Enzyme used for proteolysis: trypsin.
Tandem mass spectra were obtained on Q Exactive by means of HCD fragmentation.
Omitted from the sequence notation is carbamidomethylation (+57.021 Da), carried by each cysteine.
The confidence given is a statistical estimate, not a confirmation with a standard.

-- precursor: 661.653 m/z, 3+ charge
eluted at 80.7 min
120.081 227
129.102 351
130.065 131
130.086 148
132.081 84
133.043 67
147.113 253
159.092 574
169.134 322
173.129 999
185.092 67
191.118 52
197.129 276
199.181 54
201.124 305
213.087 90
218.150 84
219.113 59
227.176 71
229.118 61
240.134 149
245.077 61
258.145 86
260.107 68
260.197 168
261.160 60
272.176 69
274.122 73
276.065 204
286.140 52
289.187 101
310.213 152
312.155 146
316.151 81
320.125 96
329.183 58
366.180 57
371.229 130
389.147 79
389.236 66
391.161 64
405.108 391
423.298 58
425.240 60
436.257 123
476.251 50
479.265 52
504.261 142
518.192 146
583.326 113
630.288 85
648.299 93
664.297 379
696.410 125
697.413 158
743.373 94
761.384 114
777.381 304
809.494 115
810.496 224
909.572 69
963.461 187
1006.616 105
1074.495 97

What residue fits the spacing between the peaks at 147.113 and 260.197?
The step is 113.084; leucine or isoleucine (L/I) has residue mass 113.084 and matches it.

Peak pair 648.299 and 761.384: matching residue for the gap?
The difference is 113.085, which corresponds to leucine or isoleucine (L/I), residue mass 113.084.

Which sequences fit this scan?
EKAFGDLMQWLCDELK
How sure: firm, 99%

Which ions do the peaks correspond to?
mz,ion
147.11,y1
260.20,y2
389.24,y3
664.30,y5
777.38,y6
963.46,y7
258.15,b2
329.18,b3
476.25,b4
648.30,b6
761.38,b7
129.10,y1-H2O
130.09,y1-NH3
371.23,y3-H2O
1074.50,y8-NH3
240.13,b2-H2O
312.16,b3-NH3
630.29,b6-H2O
743.37,b7-H2O
286.14,GDL internal
320.13,FGD internal
389.15,LCD internal
391.16,AFGD internal
405.11,CDE internal
518.19,LCDE internal
120.08,Imm-F
133.04,Imm-C(cam)
159.09,Imm-W
Likely interfering peptide: SLDPVILFFAAK (2+, m/z 660.88): b2 201.12, y2 218.15, y3 289.19, b3 316.15, y4 436.26, y5 583.33, y6 696.41, y7 809.49